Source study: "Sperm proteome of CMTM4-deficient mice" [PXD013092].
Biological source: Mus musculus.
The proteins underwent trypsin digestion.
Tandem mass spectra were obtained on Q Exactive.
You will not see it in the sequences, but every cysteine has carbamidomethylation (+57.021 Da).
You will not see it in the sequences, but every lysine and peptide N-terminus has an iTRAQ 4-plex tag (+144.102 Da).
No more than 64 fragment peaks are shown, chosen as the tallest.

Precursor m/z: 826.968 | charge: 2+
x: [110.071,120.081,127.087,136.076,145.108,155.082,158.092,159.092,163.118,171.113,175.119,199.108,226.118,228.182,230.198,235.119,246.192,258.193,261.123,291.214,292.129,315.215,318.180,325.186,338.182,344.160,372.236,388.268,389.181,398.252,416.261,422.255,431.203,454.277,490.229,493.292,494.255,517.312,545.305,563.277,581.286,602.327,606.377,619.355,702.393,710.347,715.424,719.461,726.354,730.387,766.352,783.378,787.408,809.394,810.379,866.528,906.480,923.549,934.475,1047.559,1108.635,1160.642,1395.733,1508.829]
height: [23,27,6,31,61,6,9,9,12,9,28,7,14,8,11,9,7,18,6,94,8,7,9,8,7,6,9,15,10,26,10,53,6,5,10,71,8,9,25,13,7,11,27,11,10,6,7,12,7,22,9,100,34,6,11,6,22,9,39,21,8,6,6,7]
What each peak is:
- 291.21: y1
- 422.26: y2
- 493.29: y3
- 606.38: y4
- 719.46: y5
- 866.53: y6
- 923.55: y7
- 1108.64: y9
- 1395.73: y12
- 258.19: b1
- 315.22: b2
- 416.26: b3
- 545.31: b4
- 602.33: b5
- 730.39: b6
- 787.41: b7
- 934.48: b8
- 1047.56: b9
- 1160.64: b10
- 398.25: b3-H2O
- 230.20: a1
- 388.27: a3
- 517.31: a4
- 702.39: a6
- 906.48: a8
- 318.18: internal GFL
- 120.08: immonium F
- 145.11: whole tag
Match: IGTEGQGFLIAMK (very high, 99%)
Mods: only the fixed ones | Molecular formula: C69[13C]6H125N17[15N]2O20S | Calculated mass: 1651.9211 Da | Share of listed intensity explained: 60% | Bond coverage: 12 of 12 | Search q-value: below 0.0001 | Protein: Isobutyryl-CoA dehydrogenase, mitochondrial (Acad8, Q9D7B6) | Position in protein: 257-269 | Precursor neutral mass: 1651.921 Da